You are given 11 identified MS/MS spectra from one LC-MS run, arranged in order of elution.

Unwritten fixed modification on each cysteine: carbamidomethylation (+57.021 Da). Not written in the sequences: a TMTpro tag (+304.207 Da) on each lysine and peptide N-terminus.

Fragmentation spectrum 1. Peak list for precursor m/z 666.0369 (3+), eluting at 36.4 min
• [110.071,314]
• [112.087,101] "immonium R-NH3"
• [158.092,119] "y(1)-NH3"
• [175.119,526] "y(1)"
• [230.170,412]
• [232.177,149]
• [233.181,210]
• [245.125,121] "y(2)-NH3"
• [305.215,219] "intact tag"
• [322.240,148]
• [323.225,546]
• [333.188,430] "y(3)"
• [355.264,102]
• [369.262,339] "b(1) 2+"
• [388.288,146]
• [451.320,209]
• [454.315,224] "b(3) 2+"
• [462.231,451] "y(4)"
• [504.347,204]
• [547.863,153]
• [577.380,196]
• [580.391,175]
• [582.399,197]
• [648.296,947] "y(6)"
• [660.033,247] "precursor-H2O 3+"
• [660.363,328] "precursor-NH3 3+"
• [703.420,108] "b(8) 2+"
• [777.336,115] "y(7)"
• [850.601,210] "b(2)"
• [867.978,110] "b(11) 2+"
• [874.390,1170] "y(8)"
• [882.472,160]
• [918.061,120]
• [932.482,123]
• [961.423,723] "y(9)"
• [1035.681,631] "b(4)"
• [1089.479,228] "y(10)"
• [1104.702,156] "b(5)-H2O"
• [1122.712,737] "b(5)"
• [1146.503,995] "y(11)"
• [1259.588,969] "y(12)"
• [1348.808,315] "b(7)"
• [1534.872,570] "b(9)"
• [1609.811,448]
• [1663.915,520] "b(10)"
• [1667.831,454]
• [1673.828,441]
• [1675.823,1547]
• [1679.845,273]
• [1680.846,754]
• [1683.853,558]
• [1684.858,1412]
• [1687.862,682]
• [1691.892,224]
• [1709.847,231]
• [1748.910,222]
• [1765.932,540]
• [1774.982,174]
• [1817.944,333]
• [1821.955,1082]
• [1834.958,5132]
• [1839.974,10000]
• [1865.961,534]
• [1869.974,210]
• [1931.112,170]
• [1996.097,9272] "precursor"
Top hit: KLGQSPEGEEASR (confident, 99%)

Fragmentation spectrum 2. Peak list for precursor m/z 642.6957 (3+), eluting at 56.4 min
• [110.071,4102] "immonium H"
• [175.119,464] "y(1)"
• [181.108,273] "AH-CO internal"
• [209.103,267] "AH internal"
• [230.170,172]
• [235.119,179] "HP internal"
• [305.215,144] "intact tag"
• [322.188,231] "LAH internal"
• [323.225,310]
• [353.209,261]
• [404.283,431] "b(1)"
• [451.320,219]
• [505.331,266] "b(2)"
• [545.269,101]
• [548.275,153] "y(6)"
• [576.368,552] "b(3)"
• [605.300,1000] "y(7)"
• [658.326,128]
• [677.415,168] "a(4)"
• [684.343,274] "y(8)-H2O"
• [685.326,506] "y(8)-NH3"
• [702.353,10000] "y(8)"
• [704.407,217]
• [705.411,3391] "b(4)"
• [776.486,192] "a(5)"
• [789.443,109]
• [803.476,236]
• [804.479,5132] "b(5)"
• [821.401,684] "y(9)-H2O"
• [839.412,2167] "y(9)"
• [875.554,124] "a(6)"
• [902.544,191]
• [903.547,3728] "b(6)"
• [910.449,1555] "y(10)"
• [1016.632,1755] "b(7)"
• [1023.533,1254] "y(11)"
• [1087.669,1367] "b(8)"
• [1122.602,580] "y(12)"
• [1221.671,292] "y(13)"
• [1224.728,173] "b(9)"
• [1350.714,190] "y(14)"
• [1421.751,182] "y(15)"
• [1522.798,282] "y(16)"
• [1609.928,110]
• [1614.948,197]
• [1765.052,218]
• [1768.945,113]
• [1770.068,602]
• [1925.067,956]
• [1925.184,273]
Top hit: VTAEVVLAHPGGGSTAR (confident, 99%)

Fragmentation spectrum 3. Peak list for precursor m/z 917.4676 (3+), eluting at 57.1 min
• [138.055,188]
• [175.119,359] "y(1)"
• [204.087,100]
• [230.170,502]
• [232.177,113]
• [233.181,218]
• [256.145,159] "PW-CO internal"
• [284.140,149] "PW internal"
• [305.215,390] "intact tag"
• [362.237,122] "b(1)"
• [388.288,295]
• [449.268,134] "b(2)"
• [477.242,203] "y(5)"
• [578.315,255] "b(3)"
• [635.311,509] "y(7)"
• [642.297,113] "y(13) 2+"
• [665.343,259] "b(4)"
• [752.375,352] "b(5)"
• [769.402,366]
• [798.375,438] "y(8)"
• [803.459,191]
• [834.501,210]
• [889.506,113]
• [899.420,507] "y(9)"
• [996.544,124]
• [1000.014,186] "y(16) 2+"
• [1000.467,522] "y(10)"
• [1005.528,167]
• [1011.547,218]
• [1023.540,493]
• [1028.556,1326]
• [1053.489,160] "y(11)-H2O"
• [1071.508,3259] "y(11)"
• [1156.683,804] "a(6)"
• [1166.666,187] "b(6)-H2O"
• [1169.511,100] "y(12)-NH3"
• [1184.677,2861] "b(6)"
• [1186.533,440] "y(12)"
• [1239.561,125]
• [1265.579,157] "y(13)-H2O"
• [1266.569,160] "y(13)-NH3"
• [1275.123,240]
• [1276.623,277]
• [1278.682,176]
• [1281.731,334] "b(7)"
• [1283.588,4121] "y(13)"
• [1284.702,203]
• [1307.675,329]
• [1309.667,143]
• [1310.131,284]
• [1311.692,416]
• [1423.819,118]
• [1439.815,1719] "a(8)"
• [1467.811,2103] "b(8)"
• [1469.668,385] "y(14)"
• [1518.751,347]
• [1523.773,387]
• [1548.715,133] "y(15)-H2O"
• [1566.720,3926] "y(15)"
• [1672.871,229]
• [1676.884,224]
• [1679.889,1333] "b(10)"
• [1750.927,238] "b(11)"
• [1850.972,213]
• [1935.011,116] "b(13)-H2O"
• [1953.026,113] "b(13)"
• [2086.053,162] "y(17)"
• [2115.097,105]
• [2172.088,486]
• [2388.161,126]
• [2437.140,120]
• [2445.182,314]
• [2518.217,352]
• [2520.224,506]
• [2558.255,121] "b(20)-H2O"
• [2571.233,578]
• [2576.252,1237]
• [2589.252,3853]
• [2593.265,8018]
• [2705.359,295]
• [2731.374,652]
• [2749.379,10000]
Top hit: GSESSKPWPDATTYGTGSASR (confident, 99%)

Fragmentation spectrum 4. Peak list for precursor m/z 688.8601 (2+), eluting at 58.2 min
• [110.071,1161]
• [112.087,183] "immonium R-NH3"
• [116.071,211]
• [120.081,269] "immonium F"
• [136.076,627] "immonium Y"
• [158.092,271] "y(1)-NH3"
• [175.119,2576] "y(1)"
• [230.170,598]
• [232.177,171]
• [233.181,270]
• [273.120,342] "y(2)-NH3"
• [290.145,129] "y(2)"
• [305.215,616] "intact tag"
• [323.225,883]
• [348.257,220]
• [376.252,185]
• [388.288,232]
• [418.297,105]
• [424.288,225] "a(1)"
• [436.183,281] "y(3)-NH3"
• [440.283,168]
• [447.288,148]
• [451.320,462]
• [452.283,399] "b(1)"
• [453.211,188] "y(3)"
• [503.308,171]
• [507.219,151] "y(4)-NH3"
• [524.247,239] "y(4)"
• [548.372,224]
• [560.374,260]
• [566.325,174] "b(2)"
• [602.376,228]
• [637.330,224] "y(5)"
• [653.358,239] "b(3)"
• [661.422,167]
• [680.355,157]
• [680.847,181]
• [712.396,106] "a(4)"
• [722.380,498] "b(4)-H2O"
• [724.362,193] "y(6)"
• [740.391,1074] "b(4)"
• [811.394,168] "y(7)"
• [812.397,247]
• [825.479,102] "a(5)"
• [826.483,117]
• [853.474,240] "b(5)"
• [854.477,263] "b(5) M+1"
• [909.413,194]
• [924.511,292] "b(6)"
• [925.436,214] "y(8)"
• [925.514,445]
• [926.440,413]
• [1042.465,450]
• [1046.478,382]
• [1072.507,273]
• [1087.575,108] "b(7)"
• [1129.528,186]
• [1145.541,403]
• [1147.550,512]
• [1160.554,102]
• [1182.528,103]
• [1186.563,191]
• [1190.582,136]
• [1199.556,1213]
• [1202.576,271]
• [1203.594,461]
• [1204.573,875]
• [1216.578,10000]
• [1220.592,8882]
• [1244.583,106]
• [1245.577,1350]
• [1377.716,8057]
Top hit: FNSSIAYDR (confident, 99%)

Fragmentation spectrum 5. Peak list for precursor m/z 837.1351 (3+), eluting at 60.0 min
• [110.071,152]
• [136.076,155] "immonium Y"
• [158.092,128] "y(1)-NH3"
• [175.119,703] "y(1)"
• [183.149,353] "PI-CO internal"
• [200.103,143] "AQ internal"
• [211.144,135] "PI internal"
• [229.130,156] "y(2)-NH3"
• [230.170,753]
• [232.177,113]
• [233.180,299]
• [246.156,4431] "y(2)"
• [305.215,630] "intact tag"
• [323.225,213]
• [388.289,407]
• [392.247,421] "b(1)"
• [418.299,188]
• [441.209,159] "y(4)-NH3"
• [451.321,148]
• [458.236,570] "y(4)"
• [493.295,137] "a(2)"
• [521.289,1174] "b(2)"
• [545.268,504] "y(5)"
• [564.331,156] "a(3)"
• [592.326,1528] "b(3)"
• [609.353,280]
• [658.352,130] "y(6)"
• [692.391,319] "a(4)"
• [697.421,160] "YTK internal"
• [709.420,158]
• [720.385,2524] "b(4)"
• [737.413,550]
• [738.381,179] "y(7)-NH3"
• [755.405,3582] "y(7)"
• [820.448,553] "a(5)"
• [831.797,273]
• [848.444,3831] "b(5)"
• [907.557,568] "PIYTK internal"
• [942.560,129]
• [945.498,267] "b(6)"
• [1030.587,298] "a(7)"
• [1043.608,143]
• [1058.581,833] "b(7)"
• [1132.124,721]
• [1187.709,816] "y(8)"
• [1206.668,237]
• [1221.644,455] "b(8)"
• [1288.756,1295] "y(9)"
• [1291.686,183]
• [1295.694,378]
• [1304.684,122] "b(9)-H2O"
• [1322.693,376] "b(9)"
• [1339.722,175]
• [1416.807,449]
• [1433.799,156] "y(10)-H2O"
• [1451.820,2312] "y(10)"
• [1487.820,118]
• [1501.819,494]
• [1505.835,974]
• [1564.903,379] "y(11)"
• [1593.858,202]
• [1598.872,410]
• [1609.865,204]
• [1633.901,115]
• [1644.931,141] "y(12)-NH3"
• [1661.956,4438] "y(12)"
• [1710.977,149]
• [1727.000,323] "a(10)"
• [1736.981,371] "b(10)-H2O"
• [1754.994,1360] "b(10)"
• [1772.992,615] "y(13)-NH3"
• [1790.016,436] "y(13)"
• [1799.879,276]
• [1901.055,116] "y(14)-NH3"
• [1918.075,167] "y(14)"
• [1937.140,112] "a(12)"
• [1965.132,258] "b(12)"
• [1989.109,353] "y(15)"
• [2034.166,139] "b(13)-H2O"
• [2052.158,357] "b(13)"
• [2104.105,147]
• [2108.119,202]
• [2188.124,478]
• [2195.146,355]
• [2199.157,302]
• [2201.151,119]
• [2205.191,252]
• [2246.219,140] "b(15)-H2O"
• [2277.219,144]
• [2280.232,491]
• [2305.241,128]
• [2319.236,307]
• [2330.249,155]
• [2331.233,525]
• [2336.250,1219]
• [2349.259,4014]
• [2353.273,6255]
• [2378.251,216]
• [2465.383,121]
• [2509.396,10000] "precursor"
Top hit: SEAQQPIYTKPLSPDAR (confident, 99%)

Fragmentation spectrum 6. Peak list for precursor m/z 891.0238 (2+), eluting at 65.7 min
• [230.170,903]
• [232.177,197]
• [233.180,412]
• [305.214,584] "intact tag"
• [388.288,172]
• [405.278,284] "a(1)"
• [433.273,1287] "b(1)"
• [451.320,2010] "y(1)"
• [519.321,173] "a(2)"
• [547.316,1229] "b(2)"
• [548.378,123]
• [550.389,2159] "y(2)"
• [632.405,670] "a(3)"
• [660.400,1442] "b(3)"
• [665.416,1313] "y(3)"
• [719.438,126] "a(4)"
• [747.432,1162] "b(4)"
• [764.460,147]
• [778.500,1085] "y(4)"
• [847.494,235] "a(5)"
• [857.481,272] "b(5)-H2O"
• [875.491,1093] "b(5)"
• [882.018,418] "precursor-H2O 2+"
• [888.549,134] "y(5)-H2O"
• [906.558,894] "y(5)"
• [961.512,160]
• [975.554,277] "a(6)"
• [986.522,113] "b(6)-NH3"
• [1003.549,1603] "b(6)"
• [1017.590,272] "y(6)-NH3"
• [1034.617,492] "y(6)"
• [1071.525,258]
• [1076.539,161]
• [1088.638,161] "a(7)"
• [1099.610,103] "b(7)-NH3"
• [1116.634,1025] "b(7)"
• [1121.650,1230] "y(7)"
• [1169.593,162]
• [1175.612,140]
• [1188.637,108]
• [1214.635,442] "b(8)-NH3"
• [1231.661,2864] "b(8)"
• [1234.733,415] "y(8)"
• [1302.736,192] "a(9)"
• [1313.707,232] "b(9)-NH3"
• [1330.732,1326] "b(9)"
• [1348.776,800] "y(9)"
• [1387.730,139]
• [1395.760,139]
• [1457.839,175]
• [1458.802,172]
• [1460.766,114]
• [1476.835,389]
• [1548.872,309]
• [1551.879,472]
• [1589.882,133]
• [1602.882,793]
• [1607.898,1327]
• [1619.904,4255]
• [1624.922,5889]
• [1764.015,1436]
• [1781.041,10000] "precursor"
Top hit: QNLSQQLDVK (confident, 99%)

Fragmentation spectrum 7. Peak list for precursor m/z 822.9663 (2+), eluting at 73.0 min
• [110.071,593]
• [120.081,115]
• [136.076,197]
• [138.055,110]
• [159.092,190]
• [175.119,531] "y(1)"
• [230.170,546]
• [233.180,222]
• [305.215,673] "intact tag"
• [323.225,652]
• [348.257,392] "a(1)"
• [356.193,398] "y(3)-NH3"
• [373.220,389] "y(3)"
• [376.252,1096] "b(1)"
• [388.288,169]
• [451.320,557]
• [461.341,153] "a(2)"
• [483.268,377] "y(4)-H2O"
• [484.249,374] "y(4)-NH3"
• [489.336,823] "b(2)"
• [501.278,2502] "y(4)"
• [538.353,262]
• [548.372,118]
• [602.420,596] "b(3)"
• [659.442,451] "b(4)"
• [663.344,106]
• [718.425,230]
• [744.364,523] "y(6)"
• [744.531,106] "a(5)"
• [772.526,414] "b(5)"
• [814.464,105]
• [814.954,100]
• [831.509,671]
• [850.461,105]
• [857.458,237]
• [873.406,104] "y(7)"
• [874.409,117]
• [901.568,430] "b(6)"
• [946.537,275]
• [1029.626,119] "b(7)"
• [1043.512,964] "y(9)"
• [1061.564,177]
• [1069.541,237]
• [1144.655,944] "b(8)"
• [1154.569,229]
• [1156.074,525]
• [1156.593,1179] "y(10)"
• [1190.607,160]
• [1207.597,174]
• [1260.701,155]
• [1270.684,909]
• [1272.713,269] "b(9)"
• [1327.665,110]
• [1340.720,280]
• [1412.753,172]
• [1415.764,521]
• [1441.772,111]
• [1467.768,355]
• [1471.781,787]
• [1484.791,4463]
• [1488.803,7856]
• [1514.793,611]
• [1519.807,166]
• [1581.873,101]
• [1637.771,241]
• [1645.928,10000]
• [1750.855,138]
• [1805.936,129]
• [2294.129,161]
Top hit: AILGLEQDQPTR (confident, 99%)

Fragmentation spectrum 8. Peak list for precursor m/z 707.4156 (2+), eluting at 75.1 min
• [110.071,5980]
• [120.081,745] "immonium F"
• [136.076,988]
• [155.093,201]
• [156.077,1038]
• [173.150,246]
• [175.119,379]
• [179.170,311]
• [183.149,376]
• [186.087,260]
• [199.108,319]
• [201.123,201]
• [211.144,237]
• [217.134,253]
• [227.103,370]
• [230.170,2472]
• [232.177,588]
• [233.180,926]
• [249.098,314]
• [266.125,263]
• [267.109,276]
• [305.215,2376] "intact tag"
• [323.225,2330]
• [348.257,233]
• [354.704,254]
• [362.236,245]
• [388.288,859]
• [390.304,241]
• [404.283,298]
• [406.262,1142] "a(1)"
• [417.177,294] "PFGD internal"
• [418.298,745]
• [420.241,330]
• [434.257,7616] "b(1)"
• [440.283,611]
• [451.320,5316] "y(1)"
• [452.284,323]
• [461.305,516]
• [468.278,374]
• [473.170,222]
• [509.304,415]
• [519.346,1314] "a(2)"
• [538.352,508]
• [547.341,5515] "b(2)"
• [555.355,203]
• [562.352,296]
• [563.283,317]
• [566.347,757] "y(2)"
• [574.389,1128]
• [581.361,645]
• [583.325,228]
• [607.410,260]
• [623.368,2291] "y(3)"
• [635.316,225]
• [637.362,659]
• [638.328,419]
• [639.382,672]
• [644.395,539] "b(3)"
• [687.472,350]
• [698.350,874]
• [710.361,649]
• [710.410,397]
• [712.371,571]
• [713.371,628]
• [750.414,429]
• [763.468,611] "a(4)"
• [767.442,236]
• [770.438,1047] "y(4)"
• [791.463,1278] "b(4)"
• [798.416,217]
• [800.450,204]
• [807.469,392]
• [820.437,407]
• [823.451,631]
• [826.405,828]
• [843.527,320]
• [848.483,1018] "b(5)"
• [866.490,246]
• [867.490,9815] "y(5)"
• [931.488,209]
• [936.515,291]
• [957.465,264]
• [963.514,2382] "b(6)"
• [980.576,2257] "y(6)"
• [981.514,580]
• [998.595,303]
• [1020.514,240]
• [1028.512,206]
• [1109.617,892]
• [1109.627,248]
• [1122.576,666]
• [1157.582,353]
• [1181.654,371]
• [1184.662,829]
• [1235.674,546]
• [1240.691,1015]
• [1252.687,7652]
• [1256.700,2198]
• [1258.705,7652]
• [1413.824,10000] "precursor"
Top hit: ELPFGDK (confident, 99%)

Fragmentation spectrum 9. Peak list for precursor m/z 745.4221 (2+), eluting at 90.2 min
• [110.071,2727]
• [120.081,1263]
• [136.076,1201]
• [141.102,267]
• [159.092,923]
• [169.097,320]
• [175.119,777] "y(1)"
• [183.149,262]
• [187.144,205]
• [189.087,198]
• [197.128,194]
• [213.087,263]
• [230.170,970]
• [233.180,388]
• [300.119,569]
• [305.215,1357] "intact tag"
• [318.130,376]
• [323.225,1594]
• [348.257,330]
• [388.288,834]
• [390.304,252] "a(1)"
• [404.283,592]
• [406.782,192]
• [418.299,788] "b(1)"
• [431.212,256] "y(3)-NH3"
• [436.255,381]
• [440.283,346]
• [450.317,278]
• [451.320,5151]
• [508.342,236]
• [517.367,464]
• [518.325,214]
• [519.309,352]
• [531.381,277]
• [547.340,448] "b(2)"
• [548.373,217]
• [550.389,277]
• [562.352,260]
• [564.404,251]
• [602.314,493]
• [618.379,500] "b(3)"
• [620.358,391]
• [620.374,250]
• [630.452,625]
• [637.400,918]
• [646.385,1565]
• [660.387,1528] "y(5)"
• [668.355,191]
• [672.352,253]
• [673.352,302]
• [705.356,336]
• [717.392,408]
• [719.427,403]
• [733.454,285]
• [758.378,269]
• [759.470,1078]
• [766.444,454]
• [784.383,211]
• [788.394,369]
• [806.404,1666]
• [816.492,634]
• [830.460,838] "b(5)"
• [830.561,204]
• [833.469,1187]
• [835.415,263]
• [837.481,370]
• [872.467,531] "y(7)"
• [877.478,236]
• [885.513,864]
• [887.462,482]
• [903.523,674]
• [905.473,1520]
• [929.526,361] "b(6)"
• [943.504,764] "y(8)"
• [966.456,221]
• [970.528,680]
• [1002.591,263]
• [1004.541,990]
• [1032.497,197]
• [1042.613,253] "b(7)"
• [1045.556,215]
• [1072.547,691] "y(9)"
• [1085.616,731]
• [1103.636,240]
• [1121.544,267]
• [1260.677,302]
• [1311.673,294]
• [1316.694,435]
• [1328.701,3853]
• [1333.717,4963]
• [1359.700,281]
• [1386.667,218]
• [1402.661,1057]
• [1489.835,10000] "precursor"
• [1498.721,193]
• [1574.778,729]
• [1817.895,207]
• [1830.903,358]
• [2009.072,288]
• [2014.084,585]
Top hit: LEAPDVLCLR (fairly confident, 90%)

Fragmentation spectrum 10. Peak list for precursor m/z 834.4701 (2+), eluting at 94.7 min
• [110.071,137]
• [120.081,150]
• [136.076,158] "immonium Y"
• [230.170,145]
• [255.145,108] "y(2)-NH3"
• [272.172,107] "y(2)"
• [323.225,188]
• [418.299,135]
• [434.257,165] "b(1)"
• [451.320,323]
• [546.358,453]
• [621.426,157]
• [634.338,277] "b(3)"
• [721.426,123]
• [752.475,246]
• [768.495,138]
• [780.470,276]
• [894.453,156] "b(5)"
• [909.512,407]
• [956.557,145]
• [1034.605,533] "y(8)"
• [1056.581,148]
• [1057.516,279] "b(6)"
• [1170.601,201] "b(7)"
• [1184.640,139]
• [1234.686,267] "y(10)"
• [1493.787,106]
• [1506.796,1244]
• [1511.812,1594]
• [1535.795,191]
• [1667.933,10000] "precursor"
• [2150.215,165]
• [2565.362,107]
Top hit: EAEPYYLLLPR (fairly confident, 90%)

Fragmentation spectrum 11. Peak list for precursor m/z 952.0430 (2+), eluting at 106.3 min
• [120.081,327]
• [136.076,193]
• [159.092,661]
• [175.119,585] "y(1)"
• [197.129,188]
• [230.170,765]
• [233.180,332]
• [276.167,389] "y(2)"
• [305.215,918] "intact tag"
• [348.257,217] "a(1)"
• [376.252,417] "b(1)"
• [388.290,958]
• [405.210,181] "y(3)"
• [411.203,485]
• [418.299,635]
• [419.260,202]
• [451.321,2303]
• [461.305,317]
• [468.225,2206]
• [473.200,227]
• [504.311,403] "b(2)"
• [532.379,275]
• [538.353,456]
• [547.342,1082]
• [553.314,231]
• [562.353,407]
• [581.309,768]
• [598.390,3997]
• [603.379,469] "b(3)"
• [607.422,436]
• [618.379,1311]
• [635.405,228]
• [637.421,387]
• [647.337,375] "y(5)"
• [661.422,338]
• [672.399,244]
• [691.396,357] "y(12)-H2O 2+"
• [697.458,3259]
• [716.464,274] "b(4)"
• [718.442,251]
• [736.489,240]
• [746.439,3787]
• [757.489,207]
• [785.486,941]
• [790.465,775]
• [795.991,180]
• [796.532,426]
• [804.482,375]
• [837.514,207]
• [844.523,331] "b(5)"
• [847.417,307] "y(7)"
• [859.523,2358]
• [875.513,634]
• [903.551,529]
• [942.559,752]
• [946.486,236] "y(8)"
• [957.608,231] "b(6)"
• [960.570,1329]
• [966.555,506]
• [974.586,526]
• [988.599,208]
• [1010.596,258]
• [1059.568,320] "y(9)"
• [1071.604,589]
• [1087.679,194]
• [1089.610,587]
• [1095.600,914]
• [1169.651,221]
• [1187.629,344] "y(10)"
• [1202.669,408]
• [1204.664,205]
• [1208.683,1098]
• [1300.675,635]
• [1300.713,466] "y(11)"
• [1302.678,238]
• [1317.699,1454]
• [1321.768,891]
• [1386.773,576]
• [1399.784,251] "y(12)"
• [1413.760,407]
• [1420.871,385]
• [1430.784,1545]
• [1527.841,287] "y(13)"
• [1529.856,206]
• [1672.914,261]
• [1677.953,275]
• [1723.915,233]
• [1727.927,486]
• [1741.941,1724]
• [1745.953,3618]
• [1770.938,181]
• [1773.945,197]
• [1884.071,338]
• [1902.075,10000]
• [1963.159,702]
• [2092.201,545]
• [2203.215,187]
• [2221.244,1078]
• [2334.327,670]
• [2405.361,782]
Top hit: AQVLQLVAELEETR (fairly confident, 90%)

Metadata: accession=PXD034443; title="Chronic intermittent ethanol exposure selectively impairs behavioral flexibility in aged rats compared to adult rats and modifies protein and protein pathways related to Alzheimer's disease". Derived from Rattus norvegicus. Digested with trypsin. Instrument | Q Exactive HF.